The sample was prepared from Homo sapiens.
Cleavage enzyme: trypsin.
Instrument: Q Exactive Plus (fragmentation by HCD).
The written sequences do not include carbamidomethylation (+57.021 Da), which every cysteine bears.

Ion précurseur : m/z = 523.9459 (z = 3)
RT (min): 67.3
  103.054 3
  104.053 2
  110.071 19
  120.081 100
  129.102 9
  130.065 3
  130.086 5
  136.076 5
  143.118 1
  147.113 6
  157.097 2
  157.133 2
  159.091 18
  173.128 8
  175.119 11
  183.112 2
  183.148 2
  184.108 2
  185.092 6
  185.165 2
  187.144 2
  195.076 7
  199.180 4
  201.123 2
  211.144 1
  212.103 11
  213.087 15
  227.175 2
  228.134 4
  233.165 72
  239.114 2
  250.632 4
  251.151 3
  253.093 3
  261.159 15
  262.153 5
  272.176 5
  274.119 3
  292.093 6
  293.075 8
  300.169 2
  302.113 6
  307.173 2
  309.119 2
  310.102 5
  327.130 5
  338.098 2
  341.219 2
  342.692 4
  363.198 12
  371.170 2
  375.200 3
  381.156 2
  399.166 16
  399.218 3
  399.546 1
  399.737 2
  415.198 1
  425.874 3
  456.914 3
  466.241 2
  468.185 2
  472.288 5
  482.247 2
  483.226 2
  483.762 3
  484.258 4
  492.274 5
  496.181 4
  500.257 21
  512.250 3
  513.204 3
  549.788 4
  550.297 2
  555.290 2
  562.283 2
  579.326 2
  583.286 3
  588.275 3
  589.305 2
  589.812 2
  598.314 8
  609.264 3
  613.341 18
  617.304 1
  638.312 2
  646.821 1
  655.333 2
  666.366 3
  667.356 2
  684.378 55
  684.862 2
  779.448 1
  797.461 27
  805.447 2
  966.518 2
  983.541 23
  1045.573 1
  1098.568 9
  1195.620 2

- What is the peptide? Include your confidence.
  FINPDWIALHTSR (0.99)

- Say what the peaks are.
  175.12 (y1+ +R) | 262.15 (y2+ +S) | 363.20 (y3+ +T) | 500.26 (y4+ +H) | 250.63 (y4++) | 613.34 (y5+ +L) | 307.17 (y5++) | 684.38 (y6+ +A) | 342.69 (y6++) | 797.46 (y7+ +I) | 983.54 (y8+ +W) | 492.27 (y8++) | 1098.57 (y9+ +D) | 549.79 (y9++) | 1195.62 (y10+ +P) | 598.31 (y10++) | 655.33 (y11++ +N) | 261.16 (b2+ +FI) | 375.20 (b3+ +N) | 482.25 (y4-H2O+) | 483.23 (y4-NH3+) | 666.37 (y6-H2O+) | 667.36 (y6-NH3+) | 779.45 (y7-H2O+) | 966.52 (y8-NH3+) | 483.76 (y8-NH3++) | 589.31 (y10-H2O++) | 646.82 (y11-NH3++) | 233.17 (a2+) | 184.11 (internal-NP-CO) | 185.09 (internal-PD-CO) | 212.10 (internal-NP) | 213.09 (internal-PD) | 228.13 (internal-IN) | 239.11 (internal-HT) | 251.15 (internal-LH) | 272.18 (internal-WI-CO) | 274.12 (internal-DW-CO) | 300.17 (internal-WI) | 302.11 (internal-DW) | 327.13 (internal-NPD) | 399.17 (internal-PDW) | 415.20 (internal-DWI) | 512.25 (internal-PDWI) | 583.29 (internal-PDWIA) | 110.07 (imm(H)) | 120.08 (imm(F)) | 159.09 (imm(W)) | 589.81 (y10-H2O++ M+1)

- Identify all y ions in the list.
  y1, y2, y3, y4, y5, y6, y7, y8, y9, y10 and y11.